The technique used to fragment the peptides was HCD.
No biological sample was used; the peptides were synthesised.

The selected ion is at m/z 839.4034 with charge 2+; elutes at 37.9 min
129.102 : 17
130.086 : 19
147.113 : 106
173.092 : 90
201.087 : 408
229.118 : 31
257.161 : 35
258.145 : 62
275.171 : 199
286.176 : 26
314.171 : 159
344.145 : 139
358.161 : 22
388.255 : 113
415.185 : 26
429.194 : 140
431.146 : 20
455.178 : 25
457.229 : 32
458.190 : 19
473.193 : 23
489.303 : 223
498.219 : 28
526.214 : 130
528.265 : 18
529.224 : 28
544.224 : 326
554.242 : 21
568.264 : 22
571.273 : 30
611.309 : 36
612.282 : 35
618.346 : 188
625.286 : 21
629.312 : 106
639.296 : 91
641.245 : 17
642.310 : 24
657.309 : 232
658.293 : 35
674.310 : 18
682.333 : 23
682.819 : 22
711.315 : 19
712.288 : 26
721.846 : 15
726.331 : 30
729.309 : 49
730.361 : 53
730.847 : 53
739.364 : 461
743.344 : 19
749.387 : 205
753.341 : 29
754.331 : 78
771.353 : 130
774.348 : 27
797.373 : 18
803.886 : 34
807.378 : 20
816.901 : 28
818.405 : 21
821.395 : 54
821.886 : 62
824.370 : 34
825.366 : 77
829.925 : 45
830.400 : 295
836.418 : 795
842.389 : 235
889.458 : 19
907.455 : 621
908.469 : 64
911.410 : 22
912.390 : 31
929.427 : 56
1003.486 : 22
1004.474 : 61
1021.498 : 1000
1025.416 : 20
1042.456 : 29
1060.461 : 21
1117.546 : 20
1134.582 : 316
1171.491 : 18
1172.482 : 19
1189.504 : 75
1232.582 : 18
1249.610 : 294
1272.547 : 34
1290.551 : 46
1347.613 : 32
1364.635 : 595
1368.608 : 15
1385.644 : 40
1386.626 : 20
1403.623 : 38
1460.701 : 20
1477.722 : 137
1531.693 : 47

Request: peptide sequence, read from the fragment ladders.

Neutral mass 1676.792 Da (precursor m/z 839.4034, 2+).

y series, read from the C-terminus, beginning at water plus a proton (19.018):
y1 147.113: +128.095 = K
y2 275.171: +128.058 = Q
y3 388.255: +113.084 = L/I
y4 489.303: +101.048 = T
y5 618.346: +129.043 = E
y6 749.387: +131.041 = M
y7 836.418: +87.031 = S
y8 907.455: +71.037 = A
y9 1021.498: +114.043 = N
y10 1134.582: +113.084 = L/I
y11 1249.610: +115.028 = D
y12 1364.635: +115.025 = D
y13 1477.722: +113.087 = L/I
Interval from the last y ion to the full peptide (MH+): 200.08 = tentatively A + E, order unknown

b ladder, read from the N-terminal end, beginning with a proton (1.007):
b2 201.087: +200.080 = tentatively A + E, order unknown
b3 314.171: +113.084 = L/I
b4 429.194: +115.023 = D
b5 544.224: +115.030 = D
b6 657.309: +113.085 = L/I
b7 771.353: +114.044 = N
b8 842.389: +71.036 = A
b9 929.427: +87.038 = S
b10 1060.461: +131.034 = M
b11 1189.504: +129.043 = E
b12 1290.551: +101.047 = T
b13 1403.623: +113.072 = L/I
b14 1531.693: +128.070 = Q
Delta mass, final b ion to full peptide (MH+ minus water): 128.10 = K

Putting the steps together: <200.080>LDDLNASMETLQK. This is not a full sequence. Mass does not tell L from I, so L stands for either.

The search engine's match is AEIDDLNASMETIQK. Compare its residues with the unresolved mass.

- AE: calculated 200.080, observed 200.080
The peptide's calculated mass is 1676.793 Da.

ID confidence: confident, 99%
Interpreted peaks: 1021.498 -> y9, 836.418 -> y7, 907.455 -> y8, 1364.635 -> y12, 739.364 -> y13(2+), 201.087 -> b2, 544.224 -> b5, 1134.582 -> y10, 830.400 -> p-H2O(2+), 1249.610 -> y11, 842.389 -> b8, 657.309 -> b6, 489.303 -> y4, 749.387 -> y6, 275.171 -> y2, 618.346 -> y5, 314.171 -> b3, 429.194 -> b4, 344.145 -> internal-IDD, 1477.722 -> y13, 771.353 -> b7, 526.214 -> b5-H2O, 388.255 -> y3, 147.113 -> y1, 629.312 -> a6, 639.296 -> b6-H2O, 173.092 -> a2, 754.331 -> b7-NH3, 825.366 -> b8-NH3, 1189.504 -> b11, 258.145 -> y2-NH3, 1004.474 -> y9-NH3, 929.427 -> b9, 730.361 -> y13-H2O(2+), 730.847 -> y13-NH3(2+), 1531.693 -> b14, 1290.551 -> b12, 1403.623 -> b13, 257.161 -> y2-H2O, 803.886 -> y14(2+), 1272.547 -> b12-H2O, 824.370 -> b8-H2O, 1347.613 -> y12-NH3, 457.229 -> internal-IDDL, 229.118 -> internal-ID, 912.390 -> b9-NH3, 1042.456 -> b10-H2O, 753.341 -> b7-H2O, 286.176 -> a3, 911.410 -> b9-H2O, 1003.486 -> y9-H2O, 358.161 -> internal-EID, 682.819 -> y12(2+), 1060.461 -> b10, 818.405 -> y7-H2O, 1117.546 -> y10-NH3, 1460.701 -> y13-NH3, 1172.482 -> b11-NH3, 458.190 -> internal-DDLN, 130.086 -> y1-NH3, 1171.491 -> b11-H2O, 1232.582 -> y11-NH3, 674.310 -> y12-NH3(2+), 129.102 -> y1-H2O